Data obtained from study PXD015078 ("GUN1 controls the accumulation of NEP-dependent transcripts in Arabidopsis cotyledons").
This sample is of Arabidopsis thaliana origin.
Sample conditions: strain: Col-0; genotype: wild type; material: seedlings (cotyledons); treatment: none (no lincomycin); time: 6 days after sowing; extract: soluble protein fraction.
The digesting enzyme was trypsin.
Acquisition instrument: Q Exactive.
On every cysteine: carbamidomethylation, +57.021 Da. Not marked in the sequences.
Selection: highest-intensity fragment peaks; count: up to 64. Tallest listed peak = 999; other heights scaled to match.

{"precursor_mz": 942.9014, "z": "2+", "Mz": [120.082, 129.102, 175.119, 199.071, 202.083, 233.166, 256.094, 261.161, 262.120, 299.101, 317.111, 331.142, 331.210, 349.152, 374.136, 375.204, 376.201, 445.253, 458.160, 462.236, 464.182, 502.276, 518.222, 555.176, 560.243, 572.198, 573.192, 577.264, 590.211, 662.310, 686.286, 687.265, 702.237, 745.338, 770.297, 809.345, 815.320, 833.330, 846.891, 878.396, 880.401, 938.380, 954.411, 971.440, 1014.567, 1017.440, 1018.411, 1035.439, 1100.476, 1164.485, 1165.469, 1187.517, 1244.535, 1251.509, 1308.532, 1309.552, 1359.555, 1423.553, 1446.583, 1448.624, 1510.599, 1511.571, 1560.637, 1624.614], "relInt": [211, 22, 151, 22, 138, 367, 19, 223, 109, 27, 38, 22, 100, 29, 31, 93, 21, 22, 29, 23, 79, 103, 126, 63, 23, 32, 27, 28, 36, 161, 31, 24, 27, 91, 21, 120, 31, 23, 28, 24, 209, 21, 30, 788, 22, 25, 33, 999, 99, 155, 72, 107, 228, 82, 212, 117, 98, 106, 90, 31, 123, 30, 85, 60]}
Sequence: IFNSDGSEPEM(ox)CGNGVR
Probability: 99%
Measured neutral mass: 1883.788 Da | Order taken from the database: I1-F2, G15-V16
Peak assignments: {"imm(F)": 120.082, "y1": 175.119, "NS internal": 202.083, "a2": 233.166, "b2": 261.161, "FN internal": 262.120, "NSD-18 internal": 299.101, "NSD internal": 317.111, "FNS-18 internal": 331.142, "y3": 331.210, "FNS internal": 349.152, "b3": 375.204, "y4": 445.253, "b4": 462.236, "FNSD internal": 464.182, "y5": 502.276, "y9^2+": 518.222, "b5-17": 560.243, "b5": 577.264, "y6": 662.310, "y7": 809.345, "b8-17": 833.330, "y8": 938.380, "y9-64": 971.440, "y9-18": 1017.440, "y9-17": 1018.411, "y9": 1035.439, "y10-64": 1100.476, "y10": 1164.485, "y11-64": 1187.517, "y12-64": 1244.535, "y11": 1251.509, "y12": 1308.532, "y13-64": 1359.555, "y13": 1423.553, "y14": 1510.599, "y15-64": 1560.637, "y15": 1624.614}